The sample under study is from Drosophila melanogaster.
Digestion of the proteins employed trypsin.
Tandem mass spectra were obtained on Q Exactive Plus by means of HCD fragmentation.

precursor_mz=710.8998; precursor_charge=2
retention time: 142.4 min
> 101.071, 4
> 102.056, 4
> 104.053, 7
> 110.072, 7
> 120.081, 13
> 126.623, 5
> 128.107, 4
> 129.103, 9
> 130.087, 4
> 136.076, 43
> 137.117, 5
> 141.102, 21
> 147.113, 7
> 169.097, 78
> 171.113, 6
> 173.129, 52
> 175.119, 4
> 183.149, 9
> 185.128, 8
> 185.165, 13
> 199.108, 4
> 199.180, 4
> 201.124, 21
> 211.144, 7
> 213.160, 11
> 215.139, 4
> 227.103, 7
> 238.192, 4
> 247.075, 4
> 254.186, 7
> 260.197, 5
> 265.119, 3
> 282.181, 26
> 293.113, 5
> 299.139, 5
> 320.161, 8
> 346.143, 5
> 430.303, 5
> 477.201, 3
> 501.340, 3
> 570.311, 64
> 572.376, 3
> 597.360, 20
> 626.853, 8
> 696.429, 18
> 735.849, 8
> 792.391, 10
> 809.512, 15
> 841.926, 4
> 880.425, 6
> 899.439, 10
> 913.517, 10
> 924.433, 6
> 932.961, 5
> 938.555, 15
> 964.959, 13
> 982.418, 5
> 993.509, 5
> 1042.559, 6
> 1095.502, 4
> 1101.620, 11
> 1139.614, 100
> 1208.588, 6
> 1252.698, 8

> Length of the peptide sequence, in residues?
It has 13 residues.

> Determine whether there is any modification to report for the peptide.
Yes. Present: N-ethylmaleimide on C6.

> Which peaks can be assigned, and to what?
y1 +K (147.11); y2 +L (260.20); y4 +GL (430.30); y5 +A (501.34); y6 +A (572.38); y8 +C(+125.05)L (913.52); y9 +E (1042.56); y10 +P (1139.61); y10^2 (570.31); y11 +I (1252.70); y11^2 (626.85); b2 +AP (169.10); b3 +I (282.18); y1-18 (129.10); y1-17 (130.09); a2 (141.10); a3 (254.19); int GL (171.11); int PI-28 (183.15); int LA (185.13); int PE-28 (199.11); int PI (211.14); int PE (227.10); immonium E (102.06)

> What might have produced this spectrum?
APIPEC(+125.05)LAAGLLK
Match confidence: 0.99

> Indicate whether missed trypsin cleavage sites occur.
Count: 0.

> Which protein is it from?
DNA polymerase epsilon subunit 2 (PolE2, Q9VRQ7), residues 375 to 387.